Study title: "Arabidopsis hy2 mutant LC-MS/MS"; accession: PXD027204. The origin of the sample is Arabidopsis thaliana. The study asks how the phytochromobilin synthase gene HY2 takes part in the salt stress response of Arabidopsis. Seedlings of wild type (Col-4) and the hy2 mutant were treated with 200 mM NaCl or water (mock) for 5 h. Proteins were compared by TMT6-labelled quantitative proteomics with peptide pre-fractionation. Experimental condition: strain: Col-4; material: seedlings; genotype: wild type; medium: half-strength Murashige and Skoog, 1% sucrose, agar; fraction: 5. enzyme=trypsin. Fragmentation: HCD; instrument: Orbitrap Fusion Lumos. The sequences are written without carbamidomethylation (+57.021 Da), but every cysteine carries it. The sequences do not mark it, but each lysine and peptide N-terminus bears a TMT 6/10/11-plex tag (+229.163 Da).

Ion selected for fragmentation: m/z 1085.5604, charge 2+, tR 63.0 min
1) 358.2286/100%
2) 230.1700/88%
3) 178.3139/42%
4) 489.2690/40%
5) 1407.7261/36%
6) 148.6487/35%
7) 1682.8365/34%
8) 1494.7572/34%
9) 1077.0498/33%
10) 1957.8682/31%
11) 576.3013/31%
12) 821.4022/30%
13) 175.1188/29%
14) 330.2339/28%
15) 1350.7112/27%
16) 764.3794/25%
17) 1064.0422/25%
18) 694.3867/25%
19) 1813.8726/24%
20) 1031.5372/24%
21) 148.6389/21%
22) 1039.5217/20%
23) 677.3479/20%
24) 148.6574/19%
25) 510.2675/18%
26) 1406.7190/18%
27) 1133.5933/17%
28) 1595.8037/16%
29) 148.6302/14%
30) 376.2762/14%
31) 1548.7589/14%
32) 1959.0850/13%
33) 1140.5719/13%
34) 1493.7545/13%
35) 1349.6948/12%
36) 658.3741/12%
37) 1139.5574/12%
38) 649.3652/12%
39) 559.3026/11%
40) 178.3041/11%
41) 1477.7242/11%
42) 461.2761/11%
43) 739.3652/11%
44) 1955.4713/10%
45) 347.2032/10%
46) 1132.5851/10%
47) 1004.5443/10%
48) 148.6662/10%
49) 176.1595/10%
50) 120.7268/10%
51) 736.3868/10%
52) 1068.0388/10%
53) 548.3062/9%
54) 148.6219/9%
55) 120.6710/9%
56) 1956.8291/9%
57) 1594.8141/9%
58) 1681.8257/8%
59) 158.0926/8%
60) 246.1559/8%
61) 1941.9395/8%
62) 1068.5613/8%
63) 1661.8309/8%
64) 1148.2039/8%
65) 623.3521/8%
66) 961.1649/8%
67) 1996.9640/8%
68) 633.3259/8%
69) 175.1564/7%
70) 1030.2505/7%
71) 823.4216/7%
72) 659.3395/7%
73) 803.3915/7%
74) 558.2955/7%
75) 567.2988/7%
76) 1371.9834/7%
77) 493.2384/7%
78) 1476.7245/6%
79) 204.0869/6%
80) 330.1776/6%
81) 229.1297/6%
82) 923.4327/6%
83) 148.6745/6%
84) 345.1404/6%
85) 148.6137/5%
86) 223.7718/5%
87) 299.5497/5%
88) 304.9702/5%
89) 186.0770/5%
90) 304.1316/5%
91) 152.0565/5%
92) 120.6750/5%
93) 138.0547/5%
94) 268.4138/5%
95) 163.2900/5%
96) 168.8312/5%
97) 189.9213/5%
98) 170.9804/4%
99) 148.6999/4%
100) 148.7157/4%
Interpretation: QMSTSGPLTSQEAIYTAR, probability 99%
Chemical formula: C89[13C]4H153N24[15N]O32S | Calculated monoisotopic mass: 2169.0939 Da | Precursor error: +5.7 ppm | Intensity explained: 47% | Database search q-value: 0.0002 | Observed mass: 2169.106 Da
Fragment ions: 175.1188 y1, 246.1559 y2, 347.2032 y3, 510.2675 y4, 623.3521 y5, 694.3867 y6, 823.4216 y7, 1139.5574 y10, 1349.6948 y12, 1406.7190 y13, 1493.7545 y14, 1594.8141 y15, 1681.8257 y16, 358.2286 b1, 489.2690 b2, 576.3013 b3, 677.3479 b4, 764.3794 b5, 821.4022 b6, 1031.5372 b8, 1132.5851 b9, 1476.7245 b12, 158.0926 y1-NH3, 229.1297 y2-NH3, 330.1776 y3-NH3, 493.2384 y4-NH3, 558.2955 b3-H2O, 659.3395 b4-H2O, 803.3915 b6-H2O, 330.2339 a1, 461.2761 a2, 548.3062 a3, 736.3868 a5, 345.1404 internal-SQE, 230.1700 intact tag, 1477.7242 b12 iso1, 1595.8037 y15 iso1